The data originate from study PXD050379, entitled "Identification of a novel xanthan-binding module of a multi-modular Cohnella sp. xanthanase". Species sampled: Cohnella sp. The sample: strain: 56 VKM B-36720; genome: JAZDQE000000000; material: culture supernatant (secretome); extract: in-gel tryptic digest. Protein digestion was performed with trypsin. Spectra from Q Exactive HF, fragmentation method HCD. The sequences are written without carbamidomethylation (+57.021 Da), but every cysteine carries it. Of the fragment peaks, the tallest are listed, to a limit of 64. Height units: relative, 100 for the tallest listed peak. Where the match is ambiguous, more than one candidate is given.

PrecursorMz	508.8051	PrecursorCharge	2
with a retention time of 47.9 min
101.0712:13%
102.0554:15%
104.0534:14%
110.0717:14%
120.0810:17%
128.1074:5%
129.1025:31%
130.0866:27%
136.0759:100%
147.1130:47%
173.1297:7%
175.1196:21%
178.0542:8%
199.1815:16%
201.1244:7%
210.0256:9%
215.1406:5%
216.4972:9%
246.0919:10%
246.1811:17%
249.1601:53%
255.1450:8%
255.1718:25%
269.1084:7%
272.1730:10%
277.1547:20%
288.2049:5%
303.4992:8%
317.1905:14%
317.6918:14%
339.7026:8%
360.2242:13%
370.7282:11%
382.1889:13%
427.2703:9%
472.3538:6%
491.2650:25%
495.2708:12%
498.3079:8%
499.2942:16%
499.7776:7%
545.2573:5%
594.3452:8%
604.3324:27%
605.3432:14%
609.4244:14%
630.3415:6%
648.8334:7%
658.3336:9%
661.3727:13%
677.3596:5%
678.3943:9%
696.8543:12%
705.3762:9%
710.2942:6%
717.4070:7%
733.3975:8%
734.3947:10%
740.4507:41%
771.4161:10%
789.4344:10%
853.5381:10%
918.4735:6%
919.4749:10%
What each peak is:
104.0534	immonium M
110.0717	immonium H
129.1025	y1-H2O
130.0866	y1-NH3
136.0759	immonium Y
147.1130	y1
246.1811	y2
249.1601	a2
269.1084	MH internal
277.1547	b2
370.7282	y6^2+
382.1889	LMH internal
427.2703	y7^2+
472.3538	y4
545.2573	b4
630.3415	a5
658.3336	b5
740.4507	y6
771.4161	b6
853.5381	y7
Proposed sequence: YLMHLLVK (prob. 0.98)
Calculated mass: 1015.5889 Da | Mass error: +6.7 ppm | Intensity explained: 48% | Cleavages seen: 6 of 7 | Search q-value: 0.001 | Protein match: Protein translocase subunit SecD (secD, A0ABT6TDK3) | Neutral mass: 1015.596 Da | Order taken from the database: M3-H4